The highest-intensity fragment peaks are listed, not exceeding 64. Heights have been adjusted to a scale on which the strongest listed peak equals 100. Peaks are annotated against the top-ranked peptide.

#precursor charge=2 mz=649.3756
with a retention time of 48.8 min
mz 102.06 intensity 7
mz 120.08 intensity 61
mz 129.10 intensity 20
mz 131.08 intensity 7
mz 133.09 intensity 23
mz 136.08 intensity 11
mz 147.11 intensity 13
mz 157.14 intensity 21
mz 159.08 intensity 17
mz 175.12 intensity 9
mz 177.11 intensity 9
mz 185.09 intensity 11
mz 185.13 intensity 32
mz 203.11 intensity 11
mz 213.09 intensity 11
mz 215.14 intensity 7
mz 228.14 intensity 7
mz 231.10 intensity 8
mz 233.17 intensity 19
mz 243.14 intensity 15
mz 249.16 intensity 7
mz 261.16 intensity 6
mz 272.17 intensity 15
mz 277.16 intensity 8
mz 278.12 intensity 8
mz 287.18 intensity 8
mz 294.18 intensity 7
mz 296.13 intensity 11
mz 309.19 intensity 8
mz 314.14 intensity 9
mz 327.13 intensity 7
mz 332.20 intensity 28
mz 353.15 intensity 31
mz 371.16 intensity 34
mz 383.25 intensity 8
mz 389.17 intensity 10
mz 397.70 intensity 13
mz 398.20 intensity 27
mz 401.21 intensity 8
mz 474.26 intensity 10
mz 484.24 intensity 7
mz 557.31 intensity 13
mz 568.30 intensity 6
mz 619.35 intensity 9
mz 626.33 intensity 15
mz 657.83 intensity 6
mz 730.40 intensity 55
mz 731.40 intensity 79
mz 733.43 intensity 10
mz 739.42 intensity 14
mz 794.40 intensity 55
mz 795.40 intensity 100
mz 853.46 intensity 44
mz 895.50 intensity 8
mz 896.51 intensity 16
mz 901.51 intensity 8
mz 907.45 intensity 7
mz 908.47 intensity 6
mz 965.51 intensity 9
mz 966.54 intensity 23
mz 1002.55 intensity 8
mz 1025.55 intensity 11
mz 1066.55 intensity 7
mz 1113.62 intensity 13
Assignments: y1+ +K 147.11; y3+ +HV 383.25; y5+ +NE 626.33; y6+ +L 739.42; y7+ +N 853.46; y8+ +L 966.54; y9+ +F 1113.62; y9++ 557.31; b2+ +LA 185.13; b3+ +F 332.20; y1-H2O+ 129.10; a2+ 157.14; E immonium 102.06; F immonium 120.08
Match: LAFLNLNEHVK
Conf.: almost certain, 99%
Not ruled out: none found
Modifications: none | Precursor mass error: +13.6 ppm | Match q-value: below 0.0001 | Residues whose order the peaks leave open: L1-A2, N7-E8, H9-V10

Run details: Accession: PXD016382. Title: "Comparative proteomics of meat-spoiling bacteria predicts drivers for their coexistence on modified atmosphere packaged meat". Sample details: material: bacterial cells; medium: meat simulation medium; time: exponential growth phase. Protease used: trypsin. The mass spectrometer used was Q Exactive HF-X, with HCD as the fragmentation method.